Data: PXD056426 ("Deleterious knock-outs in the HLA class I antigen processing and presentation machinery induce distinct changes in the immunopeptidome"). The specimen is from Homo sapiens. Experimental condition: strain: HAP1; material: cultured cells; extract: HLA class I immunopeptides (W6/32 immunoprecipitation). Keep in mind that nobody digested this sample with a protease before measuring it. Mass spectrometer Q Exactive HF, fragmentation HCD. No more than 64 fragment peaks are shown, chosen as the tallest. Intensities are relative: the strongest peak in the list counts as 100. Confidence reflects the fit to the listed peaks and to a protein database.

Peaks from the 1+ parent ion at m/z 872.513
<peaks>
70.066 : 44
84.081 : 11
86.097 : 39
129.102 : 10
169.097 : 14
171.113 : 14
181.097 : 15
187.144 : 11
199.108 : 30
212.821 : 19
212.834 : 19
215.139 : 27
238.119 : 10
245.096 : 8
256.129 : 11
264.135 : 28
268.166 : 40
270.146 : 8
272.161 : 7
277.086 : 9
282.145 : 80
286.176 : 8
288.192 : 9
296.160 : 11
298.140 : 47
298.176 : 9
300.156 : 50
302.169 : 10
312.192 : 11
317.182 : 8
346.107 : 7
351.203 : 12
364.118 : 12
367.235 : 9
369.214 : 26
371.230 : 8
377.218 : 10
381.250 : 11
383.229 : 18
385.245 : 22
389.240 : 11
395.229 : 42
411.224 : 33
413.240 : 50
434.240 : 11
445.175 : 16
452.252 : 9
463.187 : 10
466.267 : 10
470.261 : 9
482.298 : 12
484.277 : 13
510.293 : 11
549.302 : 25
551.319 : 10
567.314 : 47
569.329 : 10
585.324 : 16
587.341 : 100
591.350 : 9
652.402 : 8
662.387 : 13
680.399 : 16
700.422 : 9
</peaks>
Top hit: ATLPTTLGV (firm)
Modified residues: none; Chemical formula: C39H69N9O13; Explained intensity: 45%; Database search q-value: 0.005; Source protein: BCL-6 corepressor-like protein 1 (BCORL1, Q5H9F3); Position in protein: 464-472
Peak annotations:
70.07 immonium P
86.10 immonium L/I
272.16 internal-TLG
282.15 internal-PTT-18
286.18 b3
288.19 y3
300.16 internal-PTT
312.19 internal-TLP
371.23 y4-18
383.23 b4
389.24 y4
413.24 internal-TLPT
466.27 b5-18
470.26 internal-PTTLG
484.28 b5
567.31 b6-18
569.33 y6-18
585.32 b6
587.34 y6
680.40 b7-18
700.42 y7